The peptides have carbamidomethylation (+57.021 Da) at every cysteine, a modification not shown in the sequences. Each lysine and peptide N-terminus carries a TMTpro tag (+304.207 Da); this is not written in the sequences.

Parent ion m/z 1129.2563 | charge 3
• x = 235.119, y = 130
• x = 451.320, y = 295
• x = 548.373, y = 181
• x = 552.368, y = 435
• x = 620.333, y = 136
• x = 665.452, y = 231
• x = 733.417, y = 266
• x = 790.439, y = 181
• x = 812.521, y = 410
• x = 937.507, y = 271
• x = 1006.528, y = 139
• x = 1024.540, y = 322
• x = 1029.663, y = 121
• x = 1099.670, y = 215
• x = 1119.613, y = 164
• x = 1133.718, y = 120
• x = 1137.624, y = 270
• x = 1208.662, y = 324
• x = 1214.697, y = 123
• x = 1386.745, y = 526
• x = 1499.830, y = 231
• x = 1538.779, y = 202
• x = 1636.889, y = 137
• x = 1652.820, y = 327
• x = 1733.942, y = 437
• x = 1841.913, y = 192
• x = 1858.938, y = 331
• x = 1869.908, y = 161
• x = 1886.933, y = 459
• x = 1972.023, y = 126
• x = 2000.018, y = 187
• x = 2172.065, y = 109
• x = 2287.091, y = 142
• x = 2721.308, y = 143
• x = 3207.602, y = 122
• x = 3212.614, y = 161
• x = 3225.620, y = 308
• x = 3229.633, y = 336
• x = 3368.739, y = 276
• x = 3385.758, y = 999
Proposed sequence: GNSGLGFSIAGGTDNPHIGDDSSIFITK
Probability: 99%
Modifications: only the fixed ones
Chemical formula: C136[13C]14H235N35[15N]4O49
Calculated monoisotopic mass: 3384.7447 Da
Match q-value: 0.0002
Organism: Rattus norvegicus
Measured neutral mass: 3384.747 Da
Stretches of unproven order: G1-G4, G11-D14, G19-D20, S22-I24
Ions assigned: 451.320 y1 +K, 552.368 y2 +T, 665.452 y3 +I, 812.521 y4 +F, 1099.670 y7 +SSI, 1214.697 y8 +D, 1386.745 y10 +GD, 1499.830 y11 +I, 1636.889 y12 +H, 1733.942 y13 +P, 620.333 b4, 733.417 b5 +L, 790.439 b6 +G, 937.507 b7 +F, 1024.540 b8 +S, 1137.624 b9 +I, 1208.662 b10 +A, 1538.779 b14, 1652.820 b15 +N, 1886.933 b17 +PH, 2000.018 b18 +I, 2172.065 b20 +GD, 2287.091 b21 +D, 2721.308 b25, 1006.528 b8-H2O, 1119.613 b9-H2O, 1869.908 b17-NH3, 1858.938 a17, 1972.023 a18, 3385.758 precursor, 235.119 internal PH

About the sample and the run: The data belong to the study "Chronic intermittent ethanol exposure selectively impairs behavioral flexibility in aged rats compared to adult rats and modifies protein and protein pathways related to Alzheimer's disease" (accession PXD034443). Sampled organism(s): Rattus norvegicus. The sample: material: hippocampus; time: young adult (8 weeks old at start); tmt mix: ethanol gavage and water gavage rats; fraction: 3. The peptides result from digestion with trypsin. Analysis was carried out on Q Exactive HF.